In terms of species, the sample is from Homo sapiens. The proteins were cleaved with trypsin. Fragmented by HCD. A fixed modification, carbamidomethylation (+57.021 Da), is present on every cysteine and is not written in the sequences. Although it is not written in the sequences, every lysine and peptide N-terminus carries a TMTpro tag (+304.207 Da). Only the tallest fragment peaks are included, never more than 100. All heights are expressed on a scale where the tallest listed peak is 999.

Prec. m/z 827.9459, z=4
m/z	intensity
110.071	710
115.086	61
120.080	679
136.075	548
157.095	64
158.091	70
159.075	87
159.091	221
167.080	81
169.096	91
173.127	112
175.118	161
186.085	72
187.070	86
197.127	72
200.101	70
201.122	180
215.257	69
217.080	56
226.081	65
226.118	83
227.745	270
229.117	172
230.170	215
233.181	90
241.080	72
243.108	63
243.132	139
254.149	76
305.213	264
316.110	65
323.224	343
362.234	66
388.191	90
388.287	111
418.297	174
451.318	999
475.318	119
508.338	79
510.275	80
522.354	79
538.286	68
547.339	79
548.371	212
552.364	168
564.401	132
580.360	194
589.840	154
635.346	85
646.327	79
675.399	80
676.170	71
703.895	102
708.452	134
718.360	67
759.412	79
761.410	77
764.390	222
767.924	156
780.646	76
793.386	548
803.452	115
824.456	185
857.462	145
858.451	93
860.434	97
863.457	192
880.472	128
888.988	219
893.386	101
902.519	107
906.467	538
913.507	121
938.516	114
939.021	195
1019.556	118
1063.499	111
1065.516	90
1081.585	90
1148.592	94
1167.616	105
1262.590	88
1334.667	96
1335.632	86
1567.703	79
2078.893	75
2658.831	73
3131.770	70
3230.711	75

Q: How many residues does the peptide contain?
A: It contains 25 residues.

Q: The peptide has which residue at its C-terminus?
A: Lysine [K].

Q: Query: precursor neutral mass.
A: Result 3307.754 Da; calc: (m/z − 1.00728) × 4.

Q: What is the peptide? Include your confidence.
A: EETEIIEGEVVEIQIDRPATGTGSK 99%

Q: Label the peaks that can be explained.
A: 305.213: tag ion, 316.110: int(EGE), 451.318: y1, 589.840: y9++, 646.327: b3-H2O, 703.895: y11++, 759.412: y12-NH3++, 767.924: y12++, 793.386: b4, 880.472: y14-NH3++, 888.988: y14++, 906.467: b5, 938.516: y15++, 939.021: y15++ M+1, 1019.556: b6, 1148.592: b7, 1334.667: b9